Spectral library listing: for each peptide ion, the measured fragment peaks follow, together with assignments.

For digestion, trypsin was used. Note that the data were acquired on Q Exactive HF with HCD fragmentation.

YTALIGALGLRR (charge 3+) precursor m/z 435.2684
136.0641 13
136.0760 97 immonium Y
152.6640 7
157.1333 15
173.0919 8 internal TA
175.1193 24 y1
192.1018 42
199.1807 8
202.1082 16
208.9535 23
210.0795 20
210.9510 86
212.9476 29
225.9048 14
232.0603 15
237.1248 31 a2
247.1070 11 b2-H2O
259.7943 7
261.0898 8
265.1190 13 b2
266.0391 21
276.1715 11
276.9410 7
318.1447 8 b3-H2O
320.9228 8
322.1877 8
322.9170 25
324.9133 13
326.0275 8
334.7281 11
371.7382 22 y7^2+
379.2097 16
428.2861 35 y8^2+
452.8650 17
484.8218 30 y9^2+
486.2365 8
511.8322 8 y10-NH3^2+
520.3428 100 y10^2+
570.8657 72 y11^2+
634.3417 9
685.3953 11
725.4454 14 y7-NH3
742.4726 9 y7
1146.1812 9
Certainty: very high